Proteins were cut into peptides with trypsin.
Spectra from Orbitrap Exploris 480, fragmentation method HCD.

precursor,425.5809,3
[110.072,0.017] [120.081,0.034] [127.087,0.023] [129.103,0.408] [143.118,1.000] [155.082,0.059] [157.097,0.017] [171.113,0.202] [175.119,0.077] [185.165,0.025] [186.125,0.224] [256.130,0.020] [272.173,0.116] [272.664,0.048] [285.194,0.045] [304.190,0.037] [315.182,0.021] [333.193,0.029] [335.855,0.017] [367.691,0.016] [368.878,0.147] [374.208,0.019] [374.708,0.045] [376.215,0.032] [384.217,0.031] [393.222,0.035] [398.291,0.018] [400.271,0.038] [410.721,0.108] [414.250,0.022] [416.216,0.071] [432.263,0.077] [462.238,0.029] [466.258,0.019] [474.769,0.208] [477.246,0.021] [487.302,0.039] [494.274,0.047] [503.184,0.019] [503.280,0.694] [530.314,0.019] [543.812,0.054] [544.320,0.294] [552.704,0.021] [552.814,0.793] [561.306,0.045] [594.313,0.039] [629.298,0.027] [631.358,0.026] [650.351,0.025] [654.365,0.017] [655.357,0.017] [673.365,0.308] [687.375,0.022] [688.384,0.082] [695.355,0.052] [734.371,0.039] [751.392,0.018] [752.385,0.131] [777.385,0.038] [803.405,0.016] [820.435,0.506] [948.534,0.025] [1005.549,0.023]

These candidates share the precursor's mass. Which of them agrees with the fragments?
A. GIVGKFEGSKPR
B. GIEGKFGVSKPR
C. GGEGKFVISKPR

The answer is GIVGKFEGSKPR, option A. b and y ion matches: 15 for A, 6 for B and 4 for C.

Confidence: almost certain, 99%
Peak annotations: 120.081 (F immonium); 129.103 (internal VG-CO); 143.118 (a2); 157.097 (internal VG); 171.113 (b2); 175.119 (y1); 186.125 (internal GK); 272.173 (y2); 272.664 (y5^2); 285.194 (internal VGK); 333.193 (internal GKF); 335.855 (y9^3); 368.878 (y10^3); 400.271 (y3); 410.721 (y7^2); 432.263 (internal VGKF); 462.238 (internal GKFE); 466.258 (y8-NH3^2); 474.769 (y8^2); 487.302 (y4); 494.274 (y9-H2O^2); 503.280 (y9^2); 543.812 (y10-H2O^2); 544.320 (y5); 552.814 (y10^2); 655.357 (y6-H2O); 673.365 (y6); 803.405 (y7-NH3); 820.435 (y7); 948.534 (y8); 1005.549 (y9)